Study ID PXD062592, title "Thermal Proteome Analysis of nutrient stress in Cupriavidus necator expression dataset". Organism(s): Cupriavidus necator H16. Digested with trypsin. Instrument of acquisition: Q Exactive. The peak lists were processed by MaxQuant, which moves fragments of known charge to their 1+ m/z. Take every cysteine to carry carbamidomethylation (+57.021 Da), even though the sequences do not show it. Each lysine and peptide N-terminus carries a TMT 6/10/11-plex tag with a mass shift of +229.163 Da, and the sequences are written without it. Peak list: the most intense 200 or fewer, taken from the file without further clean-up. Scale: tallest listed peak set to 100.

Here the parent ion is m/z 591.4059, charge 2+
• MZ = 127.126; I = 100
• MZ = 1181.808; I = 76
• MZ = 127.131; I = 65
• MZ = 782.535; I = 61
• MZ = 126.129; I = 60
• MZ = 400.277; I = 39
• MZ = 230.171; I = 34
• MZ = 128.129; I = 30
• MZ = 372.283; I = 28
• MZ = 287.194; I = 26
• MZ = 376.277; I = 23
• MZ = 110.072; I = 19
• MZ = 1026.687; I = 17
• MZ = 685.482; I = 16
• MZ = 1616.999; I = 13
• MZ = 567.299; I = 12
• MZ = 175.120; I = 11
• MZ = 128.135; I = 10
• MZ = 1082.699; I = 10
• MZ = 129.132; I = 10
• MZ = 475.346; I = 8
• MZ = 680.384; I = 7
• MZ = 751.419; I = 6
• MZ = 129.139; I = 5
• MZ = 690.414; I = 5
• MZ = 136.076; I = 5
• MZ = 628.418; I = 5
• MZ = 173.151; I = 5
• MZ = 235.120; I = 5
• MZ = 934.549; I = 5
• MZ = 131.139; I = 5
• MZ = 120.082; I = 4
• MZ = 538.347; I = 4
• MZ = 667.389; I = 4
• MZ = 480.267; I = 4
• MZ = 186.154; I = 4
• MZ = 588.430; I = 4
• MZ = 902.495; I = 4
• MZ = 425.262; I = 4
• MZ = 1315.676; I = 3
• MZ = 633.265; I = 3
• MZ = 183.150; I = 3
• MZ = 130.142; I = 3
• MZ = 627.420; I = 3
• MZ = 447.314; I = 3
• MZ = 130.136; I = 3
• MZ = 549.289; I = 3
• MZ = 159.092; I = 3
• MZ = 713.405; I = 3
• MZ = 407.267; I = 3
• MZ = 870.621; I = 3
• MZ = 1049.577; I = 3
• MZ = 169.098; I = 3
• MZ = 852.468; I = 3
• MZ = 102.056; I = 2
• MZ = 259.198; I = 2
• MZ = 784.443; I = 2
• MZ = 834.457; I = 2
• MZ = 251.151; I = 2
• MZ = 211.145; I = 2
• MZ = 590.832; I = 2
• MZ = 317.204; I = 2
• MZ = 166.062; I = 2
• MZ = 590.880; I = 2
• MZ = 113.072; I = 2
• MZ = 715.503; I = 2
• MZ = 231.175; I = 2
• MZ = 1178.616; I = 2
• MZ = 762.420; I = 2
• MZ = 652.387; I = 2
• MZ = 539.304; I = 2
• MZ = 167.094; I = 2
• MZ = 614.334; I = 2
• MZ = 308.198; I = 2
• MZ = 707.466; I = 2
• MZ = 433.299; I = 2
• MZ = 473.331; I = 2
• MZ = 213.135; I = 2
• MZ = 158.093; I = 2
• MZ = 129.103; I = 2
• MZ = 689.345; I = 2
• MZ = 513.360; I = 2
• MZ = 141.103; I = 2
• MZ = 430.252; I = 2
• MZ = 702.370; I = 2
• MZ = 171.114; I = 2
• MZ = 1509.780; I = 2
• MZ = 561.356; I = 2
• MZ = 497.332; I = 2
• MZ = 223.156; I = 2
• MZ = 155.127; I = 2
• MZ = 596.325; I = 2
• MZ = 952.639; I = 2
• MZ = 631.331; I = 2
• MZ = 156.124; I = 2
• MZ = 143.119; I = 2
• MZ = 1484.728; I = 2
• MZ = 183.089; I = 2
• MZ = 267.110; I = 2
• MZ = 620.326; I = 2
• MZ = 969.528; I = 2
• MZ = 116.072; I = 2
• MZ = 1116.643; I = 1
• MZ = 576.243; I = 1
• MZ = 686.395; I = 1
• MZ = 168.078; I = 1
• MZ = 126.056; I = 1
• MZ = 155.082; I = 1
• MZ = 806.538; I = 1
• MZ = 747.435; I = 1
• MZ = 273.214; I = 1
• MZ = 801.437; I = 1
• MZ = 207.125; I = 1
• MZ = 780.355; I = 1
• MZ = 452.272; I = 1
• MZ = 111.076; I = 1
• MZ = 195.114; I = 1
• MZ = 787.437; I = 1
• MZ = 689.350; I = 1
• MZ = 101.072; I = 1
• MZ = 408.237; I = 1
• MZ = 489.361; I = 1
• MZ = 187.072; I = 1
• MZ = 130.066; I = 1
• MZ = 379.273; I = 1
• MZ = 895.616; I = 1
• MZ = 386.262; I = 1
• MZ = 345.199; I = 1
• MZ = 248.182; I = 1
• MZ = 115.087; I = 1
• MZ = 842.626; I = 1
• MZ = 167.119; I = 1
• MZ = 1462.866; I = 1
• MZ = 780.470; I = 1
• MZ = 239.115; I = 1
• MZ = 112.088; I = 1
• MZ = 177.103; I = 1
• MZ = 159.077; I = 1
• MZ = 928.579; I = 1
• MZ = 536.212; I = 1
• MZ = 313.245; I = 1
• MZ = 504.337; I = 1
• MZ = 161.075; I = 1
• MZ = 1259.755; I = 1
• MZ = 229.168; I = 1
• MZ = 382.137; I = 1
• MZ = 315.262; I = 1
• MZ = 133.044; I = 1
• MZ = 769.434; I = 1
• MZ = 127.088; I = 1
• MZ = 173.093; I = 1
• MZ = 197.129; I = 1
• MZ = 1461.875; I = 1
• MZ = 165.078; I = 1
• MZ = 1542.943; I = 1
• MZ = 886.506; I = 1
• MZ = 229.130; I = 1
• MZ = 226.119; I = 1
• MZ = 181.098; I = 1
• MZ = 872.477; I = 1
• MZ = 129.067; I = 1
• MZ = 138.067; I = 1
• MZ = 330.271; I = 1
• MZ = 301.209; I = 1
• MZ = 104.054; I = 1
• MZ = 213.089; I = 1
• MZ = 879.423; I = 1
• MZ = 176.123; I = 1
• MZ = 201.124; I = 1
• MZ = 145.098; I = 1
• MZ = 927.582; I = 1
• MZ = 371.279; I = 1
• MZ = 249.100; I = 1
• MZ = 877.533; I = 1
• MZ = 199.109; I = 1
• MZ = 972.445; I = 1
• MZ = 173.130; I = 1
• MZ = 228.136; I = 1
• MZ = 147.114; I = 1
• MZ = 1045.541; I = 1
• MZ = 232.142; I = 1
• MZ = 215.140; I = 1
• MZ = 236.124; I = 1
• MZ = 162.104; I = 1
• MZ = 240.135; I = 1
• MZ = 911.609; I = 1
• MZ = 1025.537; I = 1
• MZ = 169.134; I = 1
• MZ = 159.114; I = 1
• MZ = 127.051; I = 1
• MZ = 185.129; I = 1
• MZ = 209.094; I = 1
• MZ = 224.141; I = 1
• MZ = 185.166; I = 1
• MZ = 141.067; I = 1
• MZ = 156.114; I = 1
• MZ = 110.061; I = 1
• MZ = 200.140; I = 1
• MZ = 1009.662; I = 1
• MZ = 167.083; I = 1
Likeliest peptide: GIPPLVK
Confidence in the match: high, 99%
Chemical formula: C51[13C]8H102N10[15N]2O12; Error: +2.0 ppm; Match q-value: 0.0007; Source protein: DNA gyrase subunit B (gyrB, Q0KFR6); Residues: 85-91; Taxon: Cupriavidus necator; Stretches of unproven order: none
Annotated peaks:
126.129	tag reporter
127.126	tag reporter
127.131	tag reporter
128.129	tag reporter
128.135	tag reporter
129.132	tag reporter
129.139	tag reporter
130.136	tag reporter
130.142	tag reporter
131.139	tag reporter
230.171	intact tag
231.175	intact tag M+1
259.198	a_1
287.194	b_1
308.198	internal IPP
372.283	a_2
376.277	y_1
400.277	b_2
407.267	internal PPLV
475.346	y_2
497.332	b_3
588.430	y_3
685.482	y_4
707.466	b_5
782.535	y_5
806.538	b_6
895.616	y_6
1181.808	parent